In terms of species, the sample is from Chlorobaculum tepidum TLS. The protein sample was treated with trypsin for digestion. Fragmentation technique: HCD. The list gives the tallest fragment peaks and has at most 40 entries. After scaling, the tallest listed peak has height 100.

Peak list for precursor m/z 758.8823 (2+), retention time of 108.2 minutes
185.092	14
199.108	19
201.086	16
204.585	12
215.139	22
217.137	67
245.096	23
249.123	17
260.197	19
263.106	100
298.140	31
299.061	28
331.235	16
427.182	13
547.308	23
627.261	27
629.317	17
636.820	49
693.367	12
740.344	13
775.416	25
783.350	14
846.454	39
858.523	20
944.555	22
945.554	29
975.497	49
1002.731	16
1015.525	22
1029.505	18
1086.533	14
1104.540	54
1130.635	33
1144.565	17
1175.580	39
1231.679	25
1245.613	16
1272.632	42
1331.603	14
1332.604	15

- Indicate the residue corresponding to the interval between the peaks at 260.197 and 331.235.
  With a residue mass of 71.037, alanine (A) matches the gap of 71.038.

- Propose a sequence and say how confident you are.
  MLPAEEAEVSEALK
Probability: 99%

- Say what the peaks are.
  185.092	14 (?)
199.108	19 (?)
201.086	16 (int. AE)
204.585	12 (?)
215.139	22 (?)
217.137	67 (a_2)
245.096	23 (?)
249.123	17 (?)
260.197	19 (y_2)
263.106	100 (?)
298.140	31 (int. PAE)
299.061	28 (?)
331.235	16 (y_3)
427.182	13 (int. PAEE)
547.308	23 (y_5)
627.261	27 (int. PAEEAE)
629.317	17 (?)
636.820	49 (y_12^2)
693.367	12 (y_13^2)
740.344	13 (?)
775.416	25 (y_7)
783.350	14 (?)
846.454	39 (y_8)
858.523	20 (?)
944.555	22 (?)
945.554	29 (?)
975.497	49 (y_9)
1002.731	16 (?)
1015.525	22 (?)
1029.505	18 (?)
1086.533	14 (y_10-H2O)
1104.540	54 (y_10)
1130.635	33 (?)
1144.565	17 (?)
1175.580	39 (y_11)
1231.679	25 (?)
1245.613	16 (?)
1272.632	42 (y_12)
1331.603	14 (?)
1332.604	15 (?)

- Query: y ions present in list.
  y2, y3, y5, y7, y8, y9, y10, y11, y12 and y13.